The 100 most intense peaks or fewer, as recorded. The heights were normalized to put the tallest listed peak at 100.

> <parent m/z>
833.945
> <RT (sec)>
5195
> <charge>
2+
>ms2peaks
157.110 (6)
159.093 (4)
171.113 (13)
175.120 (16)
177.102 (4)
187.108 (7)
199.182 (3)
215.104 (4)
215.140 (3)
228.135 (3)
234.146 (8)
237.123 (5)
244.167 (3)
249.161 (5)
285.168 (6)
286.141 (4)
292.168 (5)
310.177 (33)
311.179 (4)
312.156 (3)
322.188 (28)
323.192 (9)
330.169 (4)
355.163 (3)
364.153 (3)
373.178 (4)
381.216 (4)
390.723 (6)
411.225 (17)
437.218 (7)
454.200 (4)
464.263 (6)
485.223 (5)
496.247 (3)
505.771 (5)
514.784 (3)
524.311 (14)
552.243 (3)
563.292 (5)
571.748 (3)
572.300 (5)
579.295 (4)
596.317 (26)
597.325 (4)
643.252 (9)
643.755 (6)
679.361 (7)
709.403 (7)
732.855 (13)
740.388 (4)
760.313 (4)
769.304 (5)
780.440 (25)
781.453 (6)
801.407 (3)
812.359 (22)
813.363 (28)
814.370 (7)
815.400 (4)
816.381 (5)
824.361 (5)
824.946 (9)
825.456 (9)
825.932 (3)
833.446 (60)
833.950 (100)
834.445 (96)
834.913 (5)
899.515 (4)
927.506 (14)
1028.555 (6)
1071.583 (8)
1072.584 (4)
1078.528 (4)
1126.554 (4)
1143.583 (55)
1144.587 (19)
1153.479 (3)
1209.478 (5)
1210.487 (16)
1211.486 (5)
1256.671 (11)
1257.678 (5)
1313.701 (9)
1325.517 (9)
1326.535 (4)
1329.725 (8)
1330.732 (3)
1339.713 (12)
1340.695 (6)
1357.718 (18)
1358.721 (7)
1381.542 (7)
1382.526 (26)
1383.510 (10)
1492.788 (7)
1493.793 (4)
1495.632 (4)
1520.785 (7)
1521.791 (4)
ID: RQPVDLAFTDLTYK
Probability: 0.99
Alternative assignments: none close
Mods: none; Chemical formula: C76H119N19O23; Calculated mass: 1665.8726 Da; Bonds covered: 10 of 13; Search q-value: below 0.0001; Precursor neutral mass: 1665.875 Da
Fragment assignments: 310.177 -> y2+, 411.225 -> y3+, 524.311 -> y4+, 740.388 -> y6+, 1071.583 -> y9+, 285.168 -> b2+, 596.317 -> b5+, 709.403 -> b6+, 780.440 -> b7+, 390.723 -> b7++, 927.506 -> b8+, 464.263 -> b8++, 1028.555 -> b9+, 514.784 -> b9++, 1143.583 -> b10+, 572.300 -> b10++, 1256.671 -> b11+, 1357.718 -> b12+, 679.361 -> b12++, 1520.785 -> b13+, 292.168 -> y2-H2O+, 1492.788 -> y13-H2O+, 579.295 -> b5-NH3+, 505.771 -> b9-H2O++, 1126.554 -> b10-NH3+, 563.292 -> b10-H2O++, 1339.713 -> b12-H2O+, 1340.695 -> b12-NH3+, 899.515 -> a8+, 1329.725 -> a12+, 824.946 -> parent-H2O++, 833.950 -> parent++, 187.108 -> internal-VD-CO, 215.104 -> internal-VD, 215.140 -> internal-LT, 312.156 -> internal-PVD, 330.169 -> internal-TDL, 364.153 -> internal-FTD, 311.179 -> y2+ 13C, 597.325 -> b5+ 13C, 834.445 -> parent++ 13C, 1072.584 -> y9+ 13C, 1144.587 -> b10+ 13C, 1257.678 -> b11+ 13C, 1330.732 -> a12+ 13C, 1358.721 -> b12+ 13C, 1493.793 -> y13-H2O+ 13C, 1521.791 -> b13+ 13C

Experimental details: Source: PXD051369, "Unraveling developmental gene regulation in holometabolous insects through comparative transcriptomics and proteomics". Organism of origin: Bombyx mori. The sample: material: whole animal; time: pupa, day 3 post-pupation; stage: pupa. Peptides were produced with trypsin as the protease. Setup: Orbitrap Exploris 480, HCD.